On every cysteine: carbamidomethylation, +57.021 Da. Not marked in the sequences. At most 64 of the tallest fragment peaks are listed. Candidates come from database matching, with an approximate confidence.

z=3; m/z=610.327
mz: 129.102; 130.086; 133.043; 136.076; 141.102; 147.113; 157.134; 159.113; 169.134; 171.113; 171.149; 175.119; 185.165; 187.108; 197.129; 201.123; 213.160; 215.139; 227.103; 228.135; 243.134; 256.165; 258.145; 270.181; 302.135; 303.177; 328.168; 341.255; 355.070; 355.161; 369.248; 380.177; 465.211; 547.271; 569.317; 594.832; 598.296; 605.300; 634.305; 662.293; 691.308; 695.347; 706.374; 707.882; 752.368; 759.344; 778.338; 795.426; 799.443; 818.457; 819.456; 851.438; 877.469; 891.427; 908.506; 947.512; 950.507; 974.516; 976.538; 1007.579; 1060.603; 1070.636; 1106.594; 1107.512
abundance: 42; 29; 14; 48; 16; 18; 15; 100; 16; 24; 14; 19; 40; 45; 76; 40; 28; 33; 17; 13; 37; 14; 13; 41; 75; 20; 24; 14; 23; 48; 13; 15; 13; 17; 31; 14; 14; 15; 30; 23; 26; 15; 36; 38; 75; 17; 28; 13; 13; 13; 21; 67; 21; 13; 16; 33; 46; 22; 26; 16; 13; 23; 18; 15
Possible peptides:
1. SVDIPEQIQLHSHLGR - 99%
Mods: none
Elemental formula: C79H129N25O25
Theoretical neutral mass: 1827.9591 Da
Intensity explained: 27%
Stretches of unproven order: S1-V2, P5-E6, S12-G15
Assigned peaks: 175.12 -> y1 | 569.32 -> y5 | 706.37 -> y6 | 819.46 -> y7 | 947.51 -> y8 | 1060.60 -> y9 | 594.83 -> y10²⁺ | 707.88 -> y12²⁺ | 187.11 -> b2 | 302.14 -> b3 | 159.11 -> a2 | 355.16 -> internal-PEQ

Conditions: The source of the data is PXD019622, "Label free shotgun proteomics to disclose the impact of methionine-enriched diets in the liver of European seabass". Species: Dicentrarchus labrax. Recorded for this sample: material: liver; time: 85 days of feeding. Digestion of the proteins employed trypsin. The instrument in this experiment was Q Exactive.